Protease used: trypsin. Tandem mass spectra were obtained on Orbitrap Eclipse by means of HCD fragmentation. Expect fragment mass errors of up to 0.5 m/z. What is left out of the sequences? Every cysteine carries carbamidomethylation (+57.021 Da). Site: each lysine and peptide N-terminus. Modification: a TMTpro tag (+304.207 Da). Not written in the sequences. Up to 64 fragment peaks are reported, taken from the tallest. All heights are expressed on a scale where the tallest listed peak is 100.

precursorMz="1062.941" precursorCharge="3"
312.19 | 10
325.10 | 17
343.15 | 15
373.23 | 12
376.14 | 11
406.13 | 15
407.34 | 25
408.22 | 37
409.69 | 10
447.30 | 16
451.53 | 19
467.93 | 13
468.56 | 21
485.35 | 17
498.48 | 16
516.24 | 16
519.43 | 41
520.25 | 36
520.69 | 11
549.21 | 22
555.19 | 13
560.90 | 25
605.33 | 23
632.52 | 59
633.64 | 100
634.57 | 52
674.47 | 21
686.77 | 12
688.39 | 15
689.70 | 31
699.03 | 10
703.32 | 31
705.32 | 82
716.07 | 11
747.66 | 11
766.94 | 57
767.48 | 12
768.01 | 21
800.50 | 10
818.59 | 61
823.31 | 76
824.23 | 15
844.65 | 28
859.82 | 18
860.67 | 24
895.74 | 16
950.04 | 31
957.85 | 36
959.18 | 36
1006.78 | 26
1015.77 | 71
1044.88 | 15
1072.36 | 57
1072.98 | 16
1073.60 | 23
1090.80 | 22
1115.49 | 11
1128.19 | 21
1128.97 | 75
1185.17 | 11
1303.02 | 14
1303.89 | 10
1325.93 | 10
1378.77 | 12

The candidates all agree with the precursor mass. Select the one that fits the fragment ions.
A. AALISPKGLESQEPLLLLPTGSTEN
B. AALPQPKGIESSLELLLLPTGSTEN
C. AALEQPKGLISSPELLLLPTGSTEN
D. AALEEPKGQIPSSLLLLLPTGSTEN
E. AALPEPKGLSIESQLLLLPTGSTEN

D, AALEEPKGQIPSSLLLLLPTGSTEN.

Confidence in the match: 0.99
Identified fragments:
- 705.32: y7
- 1128.97: b16^2
- 1015.77: b14^2
- 818.59: y8 or b5
- 1072.36: b15^2
- 766.94: b9^2
- 959.18: b13^2
- 703.32: b8^2
- 689.70: b4
- 1006.78: b14-H2O^2
- 674.47: b7^2
- 447.30: b2
- 688.39: y7-NH3
- 1044.88: y10
- 1185.17: y20^2 or b17^2
- 800.50: y8-H2O or b5-H2O